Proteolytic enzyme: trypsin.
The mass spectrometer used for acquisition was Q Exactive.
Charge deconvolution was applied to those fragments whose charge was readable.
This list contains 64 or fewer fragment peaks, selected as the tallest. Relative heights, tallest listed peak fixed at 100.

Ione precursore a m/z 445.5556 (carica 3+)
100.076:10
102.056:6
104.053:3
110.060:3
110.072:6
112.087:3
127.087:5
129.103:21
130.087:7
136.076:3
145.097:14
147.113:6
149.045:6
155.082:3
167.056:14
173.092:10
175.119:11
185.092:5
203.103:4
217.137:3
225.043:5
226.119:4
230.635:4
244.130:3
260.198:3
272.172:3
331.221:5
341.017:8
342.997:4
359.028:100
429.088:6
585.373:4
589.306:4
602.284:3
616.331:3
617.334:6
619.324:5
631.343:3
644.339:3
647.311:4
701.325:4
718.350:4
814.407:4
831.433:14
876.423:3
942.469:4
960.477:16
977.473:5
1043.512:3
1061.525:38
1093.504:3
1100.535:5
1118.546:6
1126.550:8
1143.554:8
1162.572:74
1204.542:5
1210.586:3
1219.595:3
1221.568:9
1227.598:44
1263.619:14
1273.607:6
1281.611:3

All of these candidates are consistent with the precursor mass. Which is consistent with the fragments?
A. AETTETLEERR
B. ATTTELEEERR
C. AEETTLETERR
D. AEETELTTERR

The answer is ATTTELEEERR, option B.

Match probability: 99%
Fragment annotation:
* 1162.572 = y9
* 1061.525 = y8
* 960.477 = y7
* 831.433 = y6
* 145.097 = a2
* 1263.619 = y10
* 175.119 = y1
* 173.092 = b2
* 102.056 = imm E
* 331.221 = y2
* 589.306 = y4
* 942.469 = y7-H2O
* 718.350 = y5
* 230.635 = y3++
* 814.407 = y6-NH3
* 701.325 = y5-NH3
* 155.082 = b2-H2O
* 112.087 = imm R-NH3
* 1043.512 = y8-H2O